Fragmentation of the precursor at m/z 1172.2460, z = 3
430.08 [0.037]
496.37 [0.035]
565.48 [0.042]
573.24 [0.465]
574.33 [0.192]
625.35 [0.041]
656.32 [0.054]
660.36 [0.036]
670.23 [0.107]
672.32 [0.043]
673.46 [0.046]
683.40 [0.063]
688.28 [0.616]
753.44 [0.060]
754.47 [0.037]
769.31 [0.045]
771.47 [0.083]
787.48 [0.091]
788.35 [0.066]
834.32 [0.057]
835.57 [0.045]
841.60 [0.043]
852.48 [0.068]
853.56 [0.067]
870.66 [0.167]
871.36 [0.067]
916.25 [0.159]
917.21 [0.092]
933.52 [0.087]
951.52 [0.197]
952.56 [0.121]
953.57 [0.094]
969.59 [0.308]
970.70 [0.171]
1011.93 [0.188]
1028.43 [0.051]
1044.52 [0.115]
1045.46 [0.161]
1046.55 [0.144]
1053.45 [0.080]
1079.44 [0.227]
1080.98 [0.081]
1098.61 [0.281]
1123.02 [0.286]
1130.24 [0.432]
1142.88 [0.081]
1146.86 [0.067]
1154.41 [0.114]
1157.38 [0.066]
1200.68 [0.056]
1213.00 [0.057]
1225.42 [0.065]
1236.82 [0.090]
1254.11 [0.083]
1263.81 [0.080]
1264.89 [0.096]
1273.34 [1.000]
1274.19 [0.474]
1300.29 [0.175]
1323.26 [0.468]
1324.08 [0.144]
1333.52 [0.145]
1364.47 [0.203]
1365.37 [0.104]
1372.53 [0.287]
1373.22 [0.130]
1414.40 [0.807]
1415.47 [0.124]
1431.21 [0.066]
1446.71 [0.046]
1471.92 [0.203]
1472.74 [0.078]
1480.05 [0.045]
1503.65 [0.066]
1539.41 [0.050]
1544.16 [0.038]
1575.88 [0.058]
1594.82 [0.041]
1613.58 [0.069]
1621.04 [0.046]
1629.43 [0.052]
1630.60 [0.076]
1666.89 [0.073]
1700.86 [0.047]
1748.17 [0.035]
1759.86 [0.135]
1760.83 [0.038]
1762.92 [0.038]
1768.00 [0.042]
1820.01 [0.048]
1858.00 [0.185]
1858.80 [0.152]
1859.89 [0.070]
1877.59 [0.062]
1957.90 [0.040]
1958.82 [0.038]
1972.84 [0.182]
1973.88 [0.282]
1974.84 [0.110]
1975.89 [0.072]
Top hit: QETISLVVVPSN[Deamidated]VDIATTEALSMAQEVDPEGDR 70%
Measured neutral mass: 3513.716 Da
Peak annotations: 573.24: y5; 688.28: y6; 787.48: y7; 1044.52: y9; 1333.52: y12; 1446.71: y13; 1273.34: y24++; 1323.26: y25++; 1372.53: y26++; 1629.43: y31++; 672.32: b6; 771.47: b7; 969.59: b9; 1666.89: b16; 1768.00: b17; 1200.68: b23++; 1300.29: b25++; 1414.40: b27++; 1471.92: b28++; 670.23: y6-H2O; 769.31: y7-H2O; 753.44: b7-H2O; 852.48: b8-H2O; 1575.88: b30-H2O++; 916.25: y8 or y17-H2O++; 951.52: b9-H2O or y18-H2O++; 574.33: y5 13C; 970.70: b9 13C

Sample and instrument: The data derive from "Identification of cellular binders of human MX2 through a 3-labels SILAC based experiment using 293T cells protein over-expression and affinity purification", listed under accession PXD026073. The analysed material came from Homo sapiens. Experimental condition: strain: 293T; material: cell lysate; extract: streptavidin affinity purification. The digesting enzyme was trypsin. Note that the instrument was LTQ Orbitrap Velos. Fragments were measured at unit resolution, so match them within 0.5 m/z.